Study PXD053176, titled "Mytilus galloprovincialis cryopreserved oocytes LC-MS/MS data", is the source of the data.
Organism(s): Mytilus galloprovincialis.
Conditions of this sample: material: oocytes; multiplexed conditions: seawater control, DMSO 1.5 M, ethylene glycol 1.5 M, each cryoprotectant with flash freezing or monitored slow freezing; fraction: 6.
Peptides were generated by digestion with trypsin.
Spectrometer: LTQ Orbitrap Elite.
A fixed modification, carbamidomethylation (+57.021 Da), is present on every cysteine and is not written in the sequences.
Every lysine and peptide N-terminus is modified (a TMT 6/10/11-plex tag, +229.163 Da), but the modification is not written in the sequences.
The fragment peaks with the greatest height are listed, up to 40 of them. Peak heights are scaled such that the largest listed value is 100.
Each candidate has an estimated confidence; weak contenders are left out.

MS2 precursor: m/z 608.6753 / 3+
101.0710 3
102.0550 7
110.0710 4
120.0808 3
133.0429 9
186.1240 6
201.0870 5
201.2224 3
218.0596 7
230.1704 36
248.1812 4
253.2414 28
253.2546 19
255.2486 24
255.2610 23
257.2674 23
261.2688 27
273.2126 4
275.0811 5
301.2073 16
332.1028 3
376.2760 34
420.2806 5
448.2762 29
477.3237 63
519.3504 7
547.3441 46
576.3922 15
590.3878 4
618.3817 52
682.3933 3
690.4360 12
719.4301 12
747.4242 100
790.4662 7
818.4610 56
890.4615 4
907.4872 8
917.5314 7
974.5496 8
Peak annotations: 102.0550 -> immonium E | 120.0808 -> immonium F | 133.0429 -> immonium C(cam) | 201.0870 -> int AE | 218.0596 -> int GC | 230.1704 -> cleaved tag | 273.2126 -> a(1) | 275.0811 -> int CN | 301.2073 -> b(1) | 332.1028 -> int GCN | 376.2760 -> y(1) | 420.2806 -> a(2) | 448.2762 -> b(2) | 477.3237 -> y(2) | 519.3504 -> a(3) | 547.3441 -> b(3) | 576.3922 -> y(3) | 590.3878 -> a(4) | 618.3817 -> b(4) | 690.4360 -> y(4) | 719.4301 -> a(5) | 747.4242 -> b(5) | 790.4662 -> a(6) | 818.4610 -> b(6) | 890.4615 -> y(6)-NH3 | 907.4872 -> y(6) | 917.5314 -> b(7) | 974.5496 -> b(8)
Rank 1: AFVAEAVGCNVTK
Match confidence: very strong
Close rivals: none close
Precursor mass error: +1.3 ppm; Explained intensity: 77%; Cleavages seen: 12 of 12; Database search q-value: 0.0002; From protein: Malate dehydrogenase, mitochondrial (MGAL_10B038946, A0A8B6GBJ7); Position in protein: 72-84; Taxon: Mytilus galloprovincialis; Precursor neutral mass: 1823.004 Da